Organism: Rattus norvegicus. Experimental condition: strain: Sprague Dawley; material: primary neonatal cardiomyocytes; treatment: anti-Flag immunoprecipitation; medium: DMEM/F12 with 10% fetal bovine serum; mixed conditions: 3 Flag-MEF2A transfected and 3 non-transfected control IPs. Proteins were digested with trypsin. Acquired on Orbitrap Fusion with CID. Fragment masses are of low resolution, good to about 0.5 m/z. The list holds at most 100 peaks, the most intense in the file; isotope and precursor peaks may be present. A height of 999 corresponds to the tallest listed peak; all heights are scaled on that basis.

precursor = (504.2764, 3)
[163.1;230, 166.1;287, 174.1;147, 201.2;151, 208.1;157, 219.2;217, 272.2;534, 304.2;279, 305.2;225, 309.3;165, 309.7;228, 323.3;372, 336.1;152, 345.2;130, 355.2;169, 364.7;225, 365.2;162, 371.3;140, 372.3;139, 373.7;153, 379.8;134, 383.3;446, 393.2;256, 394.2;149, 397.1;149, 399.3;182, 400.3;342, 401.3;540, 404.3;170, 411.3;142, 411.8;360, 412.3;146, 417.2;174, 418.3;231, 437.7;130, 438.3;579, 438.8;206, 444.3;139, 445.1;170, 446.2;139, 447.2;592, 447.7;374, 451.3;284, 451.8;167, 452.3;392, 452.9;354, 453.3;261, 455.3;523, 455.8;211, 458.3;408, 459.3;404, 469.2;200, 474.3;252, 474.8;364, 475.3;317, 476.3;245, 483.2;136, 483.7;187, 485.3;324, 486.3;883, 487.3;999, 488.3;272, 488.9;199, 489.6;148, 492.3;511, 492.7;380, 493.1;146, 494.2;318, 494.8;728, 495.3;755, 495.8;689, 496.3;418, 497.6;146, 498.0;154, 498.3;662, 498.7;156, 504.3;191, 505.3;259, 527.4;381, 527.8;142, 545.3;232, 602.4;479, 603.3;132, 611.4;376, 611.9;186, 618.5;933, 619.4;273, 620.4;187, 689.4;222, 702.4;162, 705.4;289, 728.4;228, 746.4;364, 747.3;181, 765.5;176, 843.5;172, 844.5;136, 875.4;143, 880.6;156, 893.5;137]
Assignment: [+304.2054]-SLLFGSGSWPR [0.99]
Modified residues: an iTRAQ 8-plex tag on the N-terminus | Molecular formula: C63[13C]7H107N18[15N]O18 | Precursor mass error: -11.4 ppm | Matched intensity: 24% | Bonds covered: 7 of 10 | Species: Rattus norvegicus | Order taken from the database: S1-L3, P10-R11
Ion assignments:
- y2, 272.2
- y6^2, 345.2
- y7^2, 373.7
- b5^2, 411.8
- y8^2, 447.2
- b6^2, 455.3
- y3, 458.3
- precursor-H2O^3, 498.3
- b8^2, 527.4
- y4, 545.3
- y5, 602.4
- y5 iso1, 603.3
- b3, 618.5
- b3 iso1, 619.4
- y6, 689.4
- y7, 746.4
- y7 iso1, 747.3
- b4, 765.5
- y8, 893.5